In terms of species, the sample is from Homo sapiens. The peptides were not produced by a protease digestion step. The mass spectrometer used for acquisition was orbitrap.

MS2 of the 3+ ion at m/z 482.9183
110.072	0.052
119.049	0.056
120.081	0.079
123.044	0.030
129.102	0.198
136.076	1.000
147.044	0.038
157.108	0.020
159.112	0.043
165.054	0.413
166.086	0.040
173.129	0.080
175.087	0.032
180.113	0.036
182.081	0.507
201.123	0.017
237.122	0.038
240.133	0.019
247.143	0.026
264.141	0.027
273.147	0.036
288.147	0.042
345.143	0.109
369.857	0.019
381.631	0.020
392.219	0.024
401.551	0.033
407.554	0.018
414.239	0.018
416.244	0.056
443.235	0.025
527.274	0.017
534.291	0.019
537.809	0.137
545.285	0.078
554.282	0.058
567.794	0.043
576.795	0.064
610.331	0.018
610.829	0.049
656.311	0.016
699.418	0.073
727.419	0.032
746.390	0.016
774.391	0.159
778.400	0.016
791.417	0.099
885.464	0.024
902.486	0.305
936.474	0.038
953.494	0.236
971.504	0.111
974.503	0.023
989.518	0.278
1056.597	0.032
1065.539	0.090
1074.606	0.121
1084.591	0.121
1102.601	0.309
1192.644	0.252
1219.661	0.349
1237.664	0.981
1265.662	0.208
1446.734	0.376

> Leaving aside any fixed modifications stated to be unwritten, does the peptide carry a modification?
No reportable modification.

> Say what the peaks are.
182.081 = y_1, 345.143 = y_2, 288.147 = b_2, 416.244 = b_3, 545.285 = b_4, 273.147 = b_4^2, 774.391 = b_6, 902.486 = b_7, 989.518 = b_8, 1102.601 = b_9, 1265.662 = b_10, 527.274 = b_4-H2O, 264.141 = b_4-H2O^2, 885.464 = b_7-NH3, 443.235 = b_7-NH3^2, 971.504 = b_8-H2O, 1084.591 = b_9-H2O, 1074.606 = a_9, 1237.664 = a_10, 1446.734 = precursor, 173.129 = SI-CO internal, 201.123 = SI internal, 136.076 = immonium Y

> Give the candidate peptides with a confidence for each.
RMKETQKSIYY
Estimated confidence: confident
Lower-ranked matches: -

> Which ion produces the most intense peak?
m/z: 136.076 | Ion: immonium Y | Description: the immonium ion of tyrosine

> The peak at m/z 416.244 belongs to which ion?
The ion observed at m/z 416.244 is b_3. It represents the first 3 residues (RMK), charge 1+.

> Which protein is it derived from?
Heat shock protein HSP 90-beta (HSP90AB1, P08238), residues 475 to 485.

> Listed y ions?
y1 and y2.